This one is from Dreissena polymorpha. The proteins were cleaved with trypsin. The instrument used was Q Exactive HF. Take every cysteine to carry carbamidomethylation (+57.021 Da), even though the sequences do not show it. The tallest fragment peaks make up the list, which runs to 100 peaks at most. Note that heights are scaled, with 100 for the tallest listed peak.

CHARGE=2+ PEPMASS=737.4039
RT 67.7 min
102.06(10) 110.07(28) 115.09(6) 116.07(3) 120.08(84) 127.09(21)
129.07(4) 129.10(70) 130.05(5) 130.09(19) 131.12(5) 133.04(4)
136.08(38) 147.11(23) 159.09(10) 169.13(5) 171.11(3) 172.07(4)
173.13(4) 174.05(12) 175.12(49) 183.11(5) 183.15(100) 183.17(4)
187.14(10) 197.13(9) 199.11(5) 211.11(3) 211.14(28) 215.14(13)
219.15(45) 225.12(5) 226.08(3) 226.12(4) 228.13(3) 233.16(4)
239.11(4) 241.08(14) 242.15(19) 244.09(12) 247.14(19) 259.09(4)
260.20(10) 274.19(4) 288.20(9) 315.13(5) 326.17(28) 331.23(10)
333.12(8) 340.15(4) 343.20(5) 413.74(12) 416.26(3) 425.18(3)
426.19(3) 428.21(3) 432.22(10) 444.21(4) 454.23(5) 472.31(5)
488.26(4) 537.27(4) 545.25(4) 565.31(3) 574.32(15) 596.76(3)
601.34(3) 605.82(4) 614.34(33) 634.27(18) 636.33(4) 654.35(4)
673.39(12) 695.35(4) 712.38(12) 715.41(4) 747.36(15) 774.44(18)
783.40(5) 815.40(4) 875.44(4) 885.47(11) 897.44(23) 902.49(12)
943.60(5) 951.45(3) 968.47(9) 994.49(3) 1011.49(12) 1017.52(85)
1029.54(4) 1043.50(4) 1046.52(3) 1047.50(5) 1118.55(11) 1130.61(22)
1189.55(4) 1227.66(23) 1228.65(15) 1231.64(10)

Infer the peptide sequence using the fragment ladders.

In neutral form, the 2+ precursor at m/z 737.4039 has a mass of 1472.793 Da.

For the y series, read from the C-terminus and start from water plus a proton (19.018):
y1 147.11: +128.09 = K
y2 260.20: +113.09 = L/I
y3 331.23: +71.03 = A
y5 574.32: +243.09 = possibly D + Q, or E + N, or G + W
y6 673.39: +99.07 = V
y7 774.44: +101.05 = T
y8 902.49: +128.05 = Q
y9 1017.52: +115.03 = D
y10 1130.61: +113.09 = L/I
y11 1227.66: +97.05 = P
From: last y ion; to: whole peptide (MH+); difference: 246.14 = possibly F + V

The steps fix (246.14 Da)PLDQTV(243.09 Da)ALK, where a mass stands for residues that they leave open. L stands for leucine or isoleucine, which have the same mass.

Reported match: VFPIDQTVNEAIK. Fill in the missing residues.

- VF: calculated 246.137, observed 246.14
- NE: calculated 243.086, observed 243.09
Total: 1472.787 Da calculated, 1472.793 Da from the precursor.

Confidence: 0.99
Peaks accounted for:
  102.06 E immonium
  120.08 F immonium
  129.10 y1-H2O
  130.09 y1-NH3
  147.11 y1
  219.15 a2
  247.14 b2
  260.20 y2
  315.13 int NEA
  326.17 int PID
  331.23 y3
  428.21 int NEAI
  444.21 int DQTV
  454.23 int PIDQ
  574.32 y5
  605.82 y11-NH3++
  614.34 y11++
  673.39 y6
  774.44 y7
  783.40 b7-H2O
  885.47 y8-NH3
  902.49 y8
  1017.52 y9
  1130.61 y10
  1227.66 y11